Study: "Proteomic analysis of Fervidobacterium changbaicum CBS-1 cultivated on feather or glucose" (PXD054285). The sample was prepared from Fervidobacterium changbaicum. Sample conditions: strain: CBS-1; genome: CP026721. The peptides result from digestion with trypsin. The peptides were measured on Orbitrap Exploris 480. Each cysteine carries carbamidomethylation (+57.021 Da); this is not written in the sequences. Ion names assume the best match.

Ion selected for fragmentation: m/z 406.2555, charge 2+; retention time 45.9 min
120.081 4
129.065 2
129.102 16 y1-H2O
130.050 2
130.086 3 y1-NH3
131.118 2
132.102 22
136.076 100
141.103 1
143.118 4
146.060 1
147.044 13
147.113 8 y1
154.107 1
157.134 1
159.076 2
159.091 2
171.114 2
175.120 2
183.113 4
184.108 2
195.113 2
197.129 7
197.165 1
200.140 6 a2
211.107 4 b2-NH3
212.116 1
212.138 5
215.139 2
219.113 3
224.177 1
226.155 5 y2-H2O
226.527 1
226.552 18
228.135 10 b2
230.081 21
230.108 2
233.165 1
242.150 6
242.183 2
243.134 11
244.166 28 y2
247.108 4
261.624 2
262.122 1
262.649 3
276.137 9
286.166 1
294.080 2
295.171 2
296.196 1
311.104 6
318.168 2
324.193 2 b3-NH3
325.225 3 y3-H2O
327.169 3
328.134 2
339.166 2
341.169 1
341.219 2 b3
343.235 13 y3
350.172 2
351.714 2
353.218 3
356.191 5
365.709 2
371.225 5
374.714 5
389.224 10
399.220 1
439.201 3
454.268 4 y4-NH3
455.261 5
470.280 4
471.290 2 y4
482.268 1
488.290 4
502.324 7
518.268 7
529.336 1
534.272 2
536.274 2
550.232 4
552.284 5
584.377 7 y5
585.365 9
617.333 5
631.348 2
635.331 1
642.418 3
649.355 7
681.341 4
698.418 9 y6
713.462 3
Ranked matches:
1. LNLQVPK (confidence 0.99)
Modifications: none
Formula: C37H66N10O10
Calculated mass: 810.4963 Da
Intensity explained: 23%
Cleavages seen: 6 of 6
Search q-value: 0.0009
From protein: Carbohydrate ABC transporter substrate-binding protein (CBS1_00525, A0ABX5QPJ0)
Residues the ladder does not order: none